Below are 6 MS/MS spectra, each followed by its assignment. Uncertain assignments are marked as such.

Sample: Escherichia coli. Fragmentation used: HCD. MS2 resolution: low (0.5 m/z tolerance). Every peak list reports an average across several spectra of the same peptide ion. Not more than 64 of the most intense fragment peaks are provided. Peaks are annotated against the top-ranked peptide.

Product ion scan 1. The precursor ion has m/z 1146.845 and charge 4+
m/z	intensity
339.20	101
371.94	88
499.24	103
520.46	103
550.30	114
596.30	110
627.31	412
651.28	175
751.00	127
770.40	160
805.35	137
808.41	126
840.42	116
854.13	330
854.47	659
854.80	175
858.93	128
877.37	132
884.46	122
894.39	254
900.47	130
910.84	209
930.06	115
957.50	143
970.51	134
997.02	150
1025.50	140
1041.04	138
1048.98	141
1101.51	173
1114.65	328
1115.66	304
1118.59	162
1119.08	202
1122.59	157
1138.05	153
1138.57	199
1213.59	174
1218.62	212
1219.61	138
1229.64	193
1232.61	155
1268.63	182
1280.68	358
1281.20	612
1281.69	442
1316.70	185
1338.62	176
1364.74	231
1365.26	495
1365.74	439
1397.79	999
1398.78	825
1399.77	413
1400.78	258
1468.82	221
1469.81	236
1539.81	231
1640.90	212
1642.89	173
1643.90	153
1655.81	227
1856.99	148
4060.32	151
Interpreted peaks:
* 808.41 = y(16) 2+
* 894.39 = y(18) 2+
* 930.06 = y(19) 2+
* 1119.08 = y(23) 2+
* 1232.61 = y(26) 2+
* 1281.20 = y(27) 2+
* 854.47 = y(27) 3+
* 1365.26 = y(29) 2+
* 910.84 = y(29) 3+
* 970.51 = b(11)
* 1218.62 = y(12)-NH3
* 499.24 = b(6)-H2O
* 596.30 = b(7)-H2O
* 1397.79 = a(16)
* 1316.70 = y(28) 2+ or y(13)-H2O
* 1219.61 = y(12)-NH3 isotope
Potential peptides:
- SLAGGMPLSGVVGNANIMDAPAPGGLGGTYAGN[+0.9840]PLAVAAAHAVLNIIDK (confidence 0.65)
- SLAGGMPLSGVVGNANIMDAPAPGGLGGTYAGNPLAVAAAHAVLN[+0.9840]IIDK (confidence 0.20)
The doubt is over which residue is modified.
Organism: Escherichia coli

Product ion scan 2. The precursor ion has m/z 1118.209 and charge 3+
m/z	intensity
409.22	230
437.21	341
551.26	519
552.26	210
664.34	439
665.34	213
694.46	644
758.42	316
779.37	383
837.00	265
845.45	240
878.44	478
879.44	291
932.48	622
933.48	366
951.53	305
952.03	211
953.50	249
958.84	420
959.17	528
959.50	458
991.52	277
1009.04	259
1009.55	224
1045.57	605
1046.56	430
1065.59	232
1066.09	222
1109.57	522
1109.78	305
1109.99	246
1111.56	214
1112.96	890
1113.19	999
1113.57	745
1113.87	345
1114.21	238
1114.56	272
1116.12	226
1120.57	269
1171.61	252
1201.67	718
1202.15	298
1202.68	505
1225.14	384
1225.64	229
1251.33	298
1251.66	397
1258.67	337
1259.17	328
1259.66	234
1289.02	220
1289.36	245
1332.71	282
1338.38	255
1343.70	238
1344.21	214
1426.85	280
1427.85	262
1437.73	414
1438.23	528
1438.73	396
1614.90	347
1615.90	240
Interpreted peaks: none
Potential peptides:
- RLDTLC[+57.0215]ELNVMEQVYNLGHSTIM[+15.9949]QSAWK (confidence 0.45)
- EPQEVRIQSSVTTRPDISQSYWTVWGM[+15.9949]R (confidence 0.05)
- RLDTLC[+57.0215]ELNVM[+15.9949]EQVYNLGHSTIMQSAWK (confidence 0.05)

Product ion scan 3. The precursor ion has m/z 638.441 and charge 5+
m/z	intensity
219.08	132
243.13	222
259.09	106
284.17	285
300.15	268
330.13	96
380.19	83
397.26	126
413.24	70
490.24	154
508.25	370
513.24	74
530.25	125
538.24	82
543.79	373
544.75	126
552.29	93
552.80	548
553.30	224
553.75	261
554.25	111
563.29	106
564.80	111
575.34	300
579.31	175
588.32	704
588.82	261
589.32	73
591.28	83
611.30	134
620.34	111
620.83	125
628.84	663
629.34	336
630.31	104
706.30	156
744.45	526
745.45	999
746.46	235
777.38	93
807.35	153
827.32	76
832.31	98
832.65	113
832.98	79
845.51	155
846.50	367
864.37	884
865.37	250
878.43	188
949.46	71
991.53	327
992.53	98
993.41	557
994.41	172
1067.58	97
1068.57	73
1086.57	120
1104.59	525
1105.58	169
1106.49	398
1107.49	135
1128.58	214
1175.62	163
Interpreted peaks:
* 508.25 = y(14) 3+
* 620.34 = y(17) 3+
* 832.65 = y(23) 3+
* 219.08 = b(2)
* 538.24 = a(5)
* 949.46 = a(9)
* 1106.49 = b(10) or y(20) 2+
Potential peptides:
- SMDMTQPEGEHSAHEGMEGM[+15.9949]DM[+15.9949]SHAESAH (confidence 0.15)
- SMDMTQPEGEHSAHEGM[+15.9949]EGMDM[+15.9949]SHAESAH (confidence 0.15)
- SMDMTQPEGEHSAHEGM[+15.9949]EGM[+15.9949]DMSHAESAH (confidence 0.10)
- SMDM[+15.9949]TQPEGEHSAHEGMEGMDM[+15.9949]SHAESAH (confidence 0.10)
The doubt is over which residue is modified.

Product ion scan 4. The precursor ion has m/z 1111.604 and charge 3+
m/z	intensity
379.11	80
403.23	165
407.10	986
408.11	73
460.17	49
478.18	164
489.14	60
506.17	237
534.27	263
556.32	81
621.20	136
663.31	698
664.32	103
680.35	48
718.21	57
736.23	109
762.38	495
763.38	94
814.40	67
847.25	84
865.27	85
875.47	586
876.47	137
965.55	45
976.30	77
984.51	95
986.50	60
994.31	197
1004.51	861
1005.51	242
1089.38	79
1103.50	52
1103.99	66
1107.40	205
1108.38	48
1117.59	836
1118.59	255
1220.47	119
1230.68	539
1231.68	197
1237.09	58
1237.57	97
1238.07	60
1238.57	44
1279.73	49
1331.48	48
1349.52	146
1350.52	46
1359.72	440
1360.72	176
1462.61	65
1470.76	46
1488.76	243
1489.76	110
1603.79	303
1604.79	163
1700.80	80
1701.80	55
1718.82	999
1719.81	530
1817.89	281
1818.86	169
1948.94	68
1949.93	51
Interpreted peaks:
* 1004.51 = y(10)
* 1117.59 = y(11)
* 1279.73 = y(25) 2+
* 965.55 = b(18) 2+
* 663.31 = b(19) 3+
* 986.50 = y(10)-H2O
* 994.31 = b(19) 2+ or y(29) 3+
* 1005.51 = y(10) isotope
* 1118.59 = y(11) isotope
Potential peptides:
- RVPHIGDVVLAIGNPYN[+0.9840]LGQTITQ[+0.9840]GIISATGR (confidence 0.25)
- RVPHIGDVVLAIGN[+0.9840]PYN[+0.9840]LGQTITQGIISATGR (confidence 0.20)
- RVPHIGDVVLAIGN[+0.9840]PYNLGQTITQ[+0.9840]GIISATGR (confidence 0.15)
The doubt is over which residue is modified.

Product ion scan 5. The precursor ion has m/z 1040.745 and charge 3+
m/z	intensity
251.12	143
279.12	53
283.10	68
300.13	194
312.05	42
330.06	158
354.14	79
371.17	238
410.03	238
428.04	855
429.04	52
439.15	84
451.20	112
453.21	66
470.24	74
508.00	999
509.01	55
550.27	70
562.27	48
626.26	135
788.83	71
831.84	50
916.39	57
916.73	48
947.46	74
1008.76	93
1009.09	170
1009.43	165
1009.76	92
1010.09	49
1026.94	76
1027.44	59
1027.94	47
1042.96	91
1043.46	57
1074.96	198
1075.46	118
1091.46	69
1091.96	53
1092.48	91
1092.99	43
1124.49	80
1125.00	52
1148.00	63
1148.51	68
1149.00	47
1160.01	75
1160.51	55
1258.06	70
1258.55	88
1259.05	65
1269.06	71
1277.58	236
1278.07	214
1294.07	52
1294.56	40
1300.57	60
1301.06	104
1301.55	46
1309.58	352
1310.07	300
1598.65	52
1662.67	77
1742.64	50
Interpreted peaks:
* 451.20 = y(4)
* 550.27 = y(5)
* 1027.44 = y(10)
* 947.46 = b(8)
* 1009.43 = y(10)-H2O
* 1124.49 = y(11)-H2O
* 1309.58 = y(13)-H2O
* 1148.51 = y(23)-H3PO4 2+
* 1043.46 = b(9)-NH3
Potential peptides:
- SNM[+15.9949]FC[+57.0215]AGYLEGGKDSC[+57.0215]QGDS[+79.9663]GGPVVC[+57.0215]SGK (confidence 0.25)
- S[+79.9663]NM[+15.9949]FC[+57.0215]AGYLEGGKDSC[+57.0215]QGDSGGPVVC[+57.0215]SGK (confidence 0.15)
- SNM[+15.9949]FC[+57.0215]AGYLEGGKDSC[+57.0215]QGDSGGPVVC[+57.0215]S[+79.9663]GK (confidence 0.10)
The doubt is over which residue is modified.

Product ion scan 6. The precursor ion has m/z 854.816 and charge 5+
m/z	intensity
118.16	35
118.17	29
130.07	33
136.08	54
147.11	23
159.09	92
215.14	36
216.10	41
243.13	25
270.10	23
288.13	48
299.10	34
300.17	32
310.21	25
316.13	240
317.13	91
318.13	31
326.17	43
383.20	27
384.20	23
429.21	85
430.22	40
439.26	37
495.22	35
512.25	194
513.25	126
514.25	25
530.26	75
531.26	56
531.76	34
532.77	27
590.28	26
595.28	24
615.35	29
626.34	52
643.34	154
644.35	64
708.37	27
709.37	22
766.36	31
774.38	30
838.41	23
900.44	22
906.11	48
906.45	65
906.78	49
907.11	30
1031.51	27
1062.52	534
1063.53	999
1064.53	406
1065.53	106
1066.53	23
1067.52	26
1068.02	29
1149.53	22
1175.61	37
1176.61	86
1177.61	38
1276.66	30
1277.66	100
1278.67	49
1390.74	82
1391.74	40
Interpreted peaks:
* 147.11 = y(1)
* 326.17 = y(6) 2+
* 1068.02 = y(21) 2+
* 130.07 = y(1)-NH3
* 136.08 = Y immonium
Potential peptides:
- SGSQAN[+0.9840]FAVYTALLEPGDTVLGM[+15.9949]N[+0.9840]LAHGGHLTHGSPVNFSGK (confidence 0.25)
- SGSQAN[+0.9840]FAVYTALLEPGDTVLGM[+15.9949]NLAHGGHLTHGSPVN[+0.9840]FSGK (confidence 0.15)
- SGSQANFAVYTALLEPGDTVLGM[+15.9949]N[+0.9840]LAHGGHLTHGSPVN[+0.9840]FSGK (confidence 0.15)
The doubt is over which residue is modified.